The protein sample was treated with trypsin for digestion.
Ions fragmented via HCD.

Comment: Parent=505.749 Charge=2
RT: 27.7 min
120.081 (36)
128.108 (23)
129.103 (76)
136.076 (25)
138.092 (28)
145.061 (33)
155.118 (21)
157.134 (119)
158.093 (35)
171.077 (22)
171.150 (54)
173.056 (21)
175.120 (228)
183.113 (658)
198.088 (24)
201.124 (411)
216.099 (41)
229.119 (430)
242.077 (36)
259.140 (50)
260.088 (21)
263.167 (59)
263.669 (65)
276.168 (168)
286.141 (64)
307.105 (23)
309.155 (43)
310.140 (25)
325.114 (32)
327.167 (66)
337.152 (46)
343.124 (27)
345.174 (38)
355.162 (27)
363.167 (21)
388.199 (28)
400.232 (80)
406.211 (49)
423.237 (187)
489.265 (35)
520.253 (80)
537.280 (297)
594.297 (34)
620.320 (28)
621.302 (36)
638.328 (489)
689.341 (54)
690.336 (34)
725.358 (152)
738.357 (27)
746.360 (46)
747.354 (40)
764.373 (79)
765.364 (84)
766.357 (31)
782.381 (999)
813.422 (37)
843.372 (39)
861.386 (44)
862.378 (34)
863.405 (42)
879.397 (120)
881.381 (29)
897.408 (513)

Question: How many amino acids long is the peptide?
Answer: 9 residues long.

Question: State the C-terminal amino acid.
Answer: That is arginine (R).

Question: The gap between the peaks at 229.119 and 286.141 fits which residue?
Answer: Between the peaks lies a gap of 57.022, matching glycine (G), for which the residue mass is 57.021.

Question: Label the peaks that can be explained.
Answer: 175.120 (y1 +R), 276.168 (y2 +T), 423.237 (y3 +F), 537.280 (y4 +N), 638.328 (y5 +T), 725.358 (y6 +S), 782.381 (y7 +G), 897.408 (y8 +D), 229.119 (b2 +LD), 286.141 (b3 +G), 158.093 (y1-17), 259.140 (y2-17), 406.211 (y3-17), 520.253 (y4-17), 620.320 (y5-18), 621.302 (y5-17), 764.373 (y7-18), 879.397 (y8-18), 355.162 (b4-18), 201.124 (a2), 145.061 (int(GS)), 173.056 (int(DG)), 198.088 (int(TN-18)), 216.099 (int(TN)), 242.077 (int(DGS-18)), 260.088 (int(DGS)), 363.167 (int(TNF)), 120.081 (imm F)

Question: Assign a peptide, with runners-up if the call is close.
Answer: LDGSTNFTR - 99%

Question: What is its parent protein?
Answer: Fibroleukin (FGL2, Q14314), residues 258 to 266.